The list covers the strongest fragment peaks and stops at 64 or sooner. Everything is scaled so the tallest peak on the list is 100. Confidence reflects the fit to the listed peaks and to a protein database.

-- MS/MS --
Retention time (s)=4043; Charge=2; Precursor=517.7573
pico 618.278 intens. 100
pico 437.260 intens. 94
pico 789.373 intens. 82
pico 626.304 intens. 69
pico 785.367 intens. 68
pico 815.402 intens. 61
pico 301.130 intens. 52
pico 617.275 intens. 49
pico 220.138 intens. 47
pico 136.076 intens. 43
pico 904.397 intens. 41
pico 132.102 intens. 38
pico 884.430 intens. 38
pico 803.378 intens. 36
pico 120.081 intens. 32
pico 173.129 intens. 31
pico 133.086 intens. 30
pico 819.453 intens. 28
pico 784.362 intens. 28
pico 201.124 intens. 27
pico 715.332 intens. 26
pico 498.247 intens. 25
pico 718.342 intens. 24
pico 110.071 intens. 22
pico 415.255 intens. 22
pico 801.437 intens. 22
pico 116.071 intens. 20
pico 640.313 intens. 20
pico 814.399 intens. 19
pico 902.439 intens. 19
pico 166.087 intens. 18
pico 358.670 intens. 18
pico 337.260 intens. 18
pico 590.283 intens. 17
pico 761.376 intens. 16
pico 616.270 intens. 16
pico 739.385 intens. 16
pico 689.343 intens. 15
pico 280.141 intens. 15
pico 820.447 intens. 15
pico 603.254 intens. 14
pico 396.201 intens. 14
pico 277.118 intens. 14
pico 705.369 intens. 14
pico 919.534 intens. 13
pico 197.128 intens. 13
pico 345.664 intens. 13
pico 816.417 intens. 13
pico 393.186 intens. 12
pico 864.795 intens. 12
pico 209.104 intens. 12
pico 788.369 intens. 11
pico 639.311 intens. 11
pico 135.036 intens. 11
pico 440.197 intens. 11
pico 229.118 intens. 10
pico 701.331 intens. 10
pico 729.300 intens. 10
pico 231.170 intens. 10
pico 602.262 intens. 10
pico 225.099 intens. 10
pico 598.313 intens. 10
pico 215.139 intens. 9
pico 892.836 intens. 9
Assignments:
immonium H	110.071
immonium F	120.081
y1	132.102
immonium Y	136.076
b2	209.104
y2-NH3	229.118
b3	280.141
b5	498.247
a6	598.313
b6	626.304
a7	761.376
b7	789.373
Assignment: AHAFAQYNL
Confidence: 99%
Theoretical neutral mass: 1033.4981 Da
Protein match: F-actin-capping protein subunit alpha-2 (CAPZA2, P47755)
Position in protein: 51-59

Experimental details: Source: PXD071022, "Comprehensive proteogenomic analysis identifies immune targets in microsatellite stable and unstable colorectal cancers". Species: Homo sapiens. Sample conditions: material: primary tumor tissue (colon); clinical group: colorectal adenocarcinoma; extract: HLA class I peptides (W6/32 immunoprecipitation). The peptides were not produced by a protease digestion step. Instrument: Orbitrap Ascend.